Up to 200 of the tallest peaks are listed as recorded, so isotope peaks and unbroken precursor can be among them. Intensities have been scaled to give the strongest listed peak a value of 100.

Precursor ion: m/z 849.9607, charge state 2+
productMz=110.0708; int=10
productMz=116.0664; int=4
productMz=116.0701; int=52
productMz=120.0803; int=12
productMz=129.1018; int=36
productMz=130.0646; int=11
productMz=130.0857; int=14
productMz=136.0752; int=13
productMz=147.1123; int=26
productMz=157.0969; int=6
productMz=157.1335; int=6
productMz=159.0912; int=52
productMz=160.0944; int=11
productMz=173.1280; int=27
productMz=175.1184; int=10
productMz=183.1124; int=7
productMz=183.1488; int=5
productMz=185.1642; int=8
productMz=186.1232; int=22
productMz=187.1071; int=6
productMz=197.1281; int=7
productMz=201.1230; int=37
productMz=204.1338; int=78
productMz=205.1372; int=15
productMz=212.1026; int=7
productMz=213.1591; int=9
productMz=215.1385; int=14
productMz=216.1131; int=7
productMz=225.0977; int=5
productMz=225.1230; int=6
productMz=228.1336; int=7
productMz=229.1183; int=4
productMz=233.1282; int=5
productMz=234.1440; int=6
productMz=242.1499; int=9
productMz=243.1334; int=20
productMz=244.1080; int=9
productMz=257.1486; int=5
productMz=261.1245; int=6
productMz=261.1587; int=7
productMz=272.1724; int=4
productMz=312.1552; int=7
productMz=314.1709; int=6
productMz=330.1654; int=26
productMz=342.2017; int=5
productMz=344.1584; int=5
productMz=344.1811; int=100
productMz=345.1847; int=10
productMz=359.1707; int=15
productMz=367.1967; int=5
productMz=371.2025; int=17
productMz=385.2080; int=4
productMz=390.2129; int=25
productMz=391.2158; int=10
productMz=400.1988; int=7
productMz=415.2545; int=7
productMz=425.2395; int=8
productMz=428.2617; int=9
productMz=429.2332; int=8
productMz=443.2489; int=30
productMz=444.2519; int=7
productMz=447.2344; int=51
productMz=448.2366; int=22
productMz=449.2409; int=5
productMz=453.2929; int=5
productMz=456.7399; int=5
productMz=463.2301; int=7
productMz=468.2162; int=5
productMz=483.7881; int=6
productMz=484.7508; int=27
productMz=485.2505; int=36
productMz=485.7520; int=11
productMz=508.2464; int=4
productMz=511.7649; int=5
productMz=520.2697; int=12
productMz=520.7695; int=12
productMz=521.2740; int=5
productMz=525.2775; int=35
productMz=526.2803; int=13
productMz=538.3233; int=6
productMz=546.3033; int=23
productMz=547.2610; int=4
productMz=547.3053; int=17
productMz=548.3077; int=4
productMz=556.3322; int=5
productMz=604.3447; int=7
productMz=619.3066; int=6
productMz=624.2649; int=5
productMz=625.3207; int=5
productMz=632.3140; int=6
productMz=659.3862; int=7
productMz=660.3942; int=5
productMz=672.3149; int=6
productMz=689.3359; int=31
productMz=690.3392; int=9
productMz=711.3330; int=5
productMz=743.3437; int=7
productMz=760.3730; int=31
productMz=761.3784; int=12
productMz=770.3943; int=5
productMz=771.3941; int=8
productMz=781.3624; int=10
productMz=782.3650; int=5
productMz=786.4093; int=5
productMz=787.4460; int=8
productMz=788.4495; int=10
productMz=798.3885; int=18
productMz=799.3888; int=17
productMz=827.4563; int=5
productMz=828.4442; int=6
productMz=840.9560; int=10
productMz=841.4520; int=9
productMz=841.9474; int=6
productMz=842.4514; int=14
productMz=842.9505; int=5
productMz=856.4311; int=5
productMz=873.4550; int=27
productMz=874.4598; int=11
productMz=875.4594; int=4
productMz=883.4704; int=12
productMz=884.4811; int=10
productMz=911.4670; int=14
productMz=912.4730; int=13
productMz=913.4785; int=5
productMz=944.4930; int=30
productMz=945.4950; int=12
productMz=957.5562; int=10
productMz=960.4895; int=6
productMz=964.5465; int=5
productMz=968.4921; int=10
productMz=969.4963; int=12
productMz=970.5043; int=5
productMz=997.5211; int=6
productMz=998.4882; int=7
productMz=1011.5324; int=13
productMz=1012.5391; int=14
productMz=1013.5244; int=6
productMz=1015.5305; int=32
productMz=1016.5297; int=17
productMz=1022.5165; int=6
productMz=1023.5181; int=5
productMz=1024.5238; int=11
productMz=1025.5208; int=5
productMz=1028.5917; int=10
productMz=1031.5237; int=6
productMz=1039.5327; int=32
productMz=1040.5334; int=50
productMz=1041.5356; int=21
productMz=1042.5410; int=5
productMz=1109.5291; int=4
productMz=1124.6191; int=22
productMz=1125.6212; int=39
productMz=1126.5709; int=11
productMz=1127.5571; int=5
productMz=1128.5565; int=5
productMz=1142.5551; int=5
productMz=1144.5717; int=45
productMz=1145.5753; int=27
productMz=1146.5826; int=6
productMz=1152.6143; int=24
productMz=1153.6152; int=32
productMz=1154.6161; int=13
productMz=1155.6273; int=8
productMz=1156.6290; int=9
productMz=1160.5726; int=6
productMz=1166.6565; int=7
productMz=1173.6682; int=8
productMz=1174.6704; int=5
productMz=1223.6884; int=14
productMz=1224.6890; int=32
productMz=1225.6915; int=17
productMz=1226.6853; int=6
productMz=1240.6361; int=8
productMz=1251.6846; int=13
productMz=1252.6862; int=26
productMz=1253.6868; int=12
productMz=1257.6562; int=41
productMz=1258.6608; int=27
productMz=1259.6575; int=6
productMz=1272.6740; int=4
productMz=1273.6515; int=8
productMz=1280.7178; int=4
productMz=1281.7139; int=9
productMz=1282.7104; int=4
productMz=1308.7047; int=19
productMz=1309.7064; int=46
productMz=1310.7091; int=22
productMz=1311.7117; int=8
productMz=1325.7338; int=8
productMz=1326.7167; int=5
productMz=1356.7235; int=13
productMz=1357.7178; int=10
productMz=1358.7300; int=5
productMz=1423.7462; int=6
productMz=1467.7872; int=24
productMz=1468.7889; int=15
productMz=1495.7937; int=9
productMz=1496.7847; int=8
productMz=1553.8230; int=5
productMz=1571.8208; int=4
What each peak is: -
Proposed peptide: no confident match
Precursor neutral mass: 1697.907 Da

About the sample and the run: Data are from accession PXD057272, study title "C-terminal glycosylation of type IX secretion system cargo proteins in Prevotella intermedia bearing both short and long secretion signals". The sample comes from Prevotella intermedia ATCC 25611 = DSM 20706. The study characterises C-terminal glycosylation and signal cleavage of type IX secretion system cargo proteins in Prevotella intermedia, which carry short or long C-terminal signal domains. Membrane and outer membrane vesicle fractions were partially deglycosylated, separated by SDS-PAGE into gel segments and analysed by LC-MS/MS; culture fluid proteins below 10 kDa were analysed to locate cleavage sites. The sample: strain: ATCC 25611; medium: brain-heart infusion and tryptic soy broth with hemin, vitamin K and cysteine; time: 24 h growth. The protease here was trypsin. The mass spectrometer was Orbitrap Fusion Lumos.